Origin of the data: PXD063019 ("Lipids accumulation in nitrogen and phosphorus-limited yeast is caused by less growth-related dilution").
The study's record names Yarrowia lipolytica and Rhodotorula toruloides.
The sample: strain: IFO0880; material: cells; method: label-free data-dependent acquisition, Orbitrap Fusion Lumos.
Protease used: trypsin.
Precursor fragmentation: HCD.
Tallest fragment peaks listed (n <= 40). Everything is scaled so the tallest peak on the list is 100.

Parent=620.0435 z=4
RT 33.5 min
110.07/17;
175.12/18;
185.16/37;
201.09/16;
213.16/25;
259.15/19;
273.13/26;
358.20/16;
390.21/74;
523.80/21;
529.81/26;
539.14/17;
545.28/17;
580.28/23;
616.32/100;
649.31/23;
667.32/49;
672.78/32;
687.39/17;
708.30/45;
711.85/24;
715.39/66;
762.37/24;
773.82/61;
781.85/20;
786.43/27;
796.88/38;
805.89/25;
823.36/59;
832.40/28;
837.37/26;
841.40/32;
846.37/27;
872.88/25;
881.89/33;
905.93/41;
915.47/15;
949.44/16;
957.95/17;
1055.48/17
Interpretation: RQPYAVAENAGHQTSAESW[Trp->Kynurenin]GTGR (0.90)
PTMs: oxidation to kynurenine on W19
Elemental formula: C103H157N35O37
Theoretical neutral mass: 2476.1480 Da
Precursor error: -1.2 ppm
Bonds covered: 13 of 22
Precursor neutral mass: 2476.145 Da
Assignments:
110.07/17 (H immonium);
175.12/18 (y1);
185.16/37 (none);
201.09/16 (internal AE);
213.16/25 (none);
259.15/19 (none);
273.13/26 (none);
358.20/16 (b6(2+));
390.21/74 (y4);
523.80/21 (none);
529.81/26 (none);
539.14/17 (none);
545.28/17 (b4);
580.28/23 (y5);
616.32/100 (b5);
649.31/23 (y6-18);
667.32/49 (y6);
672.78/32 (none);
687.39/17 (a6);
708.30/45 (none);
711.85/24 (b13(2+));
715.39/66 (b6);
762.37/24 (b14(2+));
773.82/61 (none);
781.85/20 (y15(2+));
786.43/27 (b7);
796.88/38 (b15-18(2+));
805.89/25 (b15(2+));
823.36/59 (none);
832.40/28 (b16-18(2+));
837.37/26 (y16-18(2+));
841.40/32 (b16(2+));
846.37/27 (y16(2+));
872.88/25 (y17-18(2+));
881.89/33 (y17(2+));
905.93/41 (b17(2+));
915.47/15 (b8);
949.44/16 (b18(2+));
957.95/17 (none);
1055.48/17 (y10)